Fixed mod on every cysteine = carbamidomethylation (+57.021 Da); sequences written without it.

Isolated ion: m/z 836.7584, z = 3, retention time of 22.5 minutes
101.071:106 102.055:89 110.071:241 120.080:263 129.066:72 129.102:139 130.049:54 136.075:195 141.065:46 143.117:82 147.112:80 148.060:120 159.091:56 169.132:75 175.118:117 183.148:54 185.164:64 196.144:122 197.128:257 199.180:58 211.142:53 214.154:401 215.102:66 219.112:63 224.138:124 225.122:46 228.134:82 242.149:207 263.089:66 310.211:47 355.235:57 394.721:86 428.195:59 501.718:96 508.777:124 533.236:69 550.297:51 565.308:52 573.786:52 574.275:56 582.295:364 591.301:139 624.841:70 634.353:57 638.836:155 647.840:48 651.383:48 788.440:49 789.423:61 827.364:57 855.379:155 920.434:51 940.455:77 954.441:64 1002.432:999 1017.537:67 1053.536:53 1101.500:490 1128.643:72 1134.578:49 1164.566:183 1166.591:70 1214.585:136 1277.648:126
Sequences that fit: {"QLINTVHIDM(ox)LIVPLRDEEDE": "probable, 90%"}
Calculated mass: 2507.2578 Da; Precursor mass error: -1.7 ppm; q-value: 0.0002; Neutral mass: 2507.253 Da; Residues whose order the peaks leave open: Q1-L2, N4-V6, H7-M10, P14-E19
Assignments: 101.07 is a1, 102.06 is immonium E, 110.07 is immonium H, 130.05 is y1-H2O, 148.06 is y1, 169.13 is VP-CO internal, 183.15 is PL-CO internal, 197.13 is VP internal, 211.14 is PL internal, 214.15 is a2, 224.14 is b2-H2O, 225.12 is b2-NH3, 228.13 is IN internal, 242.15 is b2, 263.09 is y2, 310.21 is IVP internal, 355.24 is b3, 394.72 is b7-H2O++, 501.72 is y8++, 508.78 is b9-H2O++, 582.30 is b10-H2O++, 591.30 is b10++, 638.84 is b11-H2O++, 647.84 is b11++, 651.38 is b6-H2O, 788.44 is b7-H2O, 789.42 is b7-NH3, 920.43 is y15++, 1002.43 is y8, 1017.54 is b9-NH3, 1101.50 is y9, 1164.57 is b10-NH3, 1214.59 is y10, 1277.65 is b11-NH3

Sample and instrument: Digestion of the proteins employed trypsin. Acquisition details: instrument Q Exactive HF, fragmentation HCD.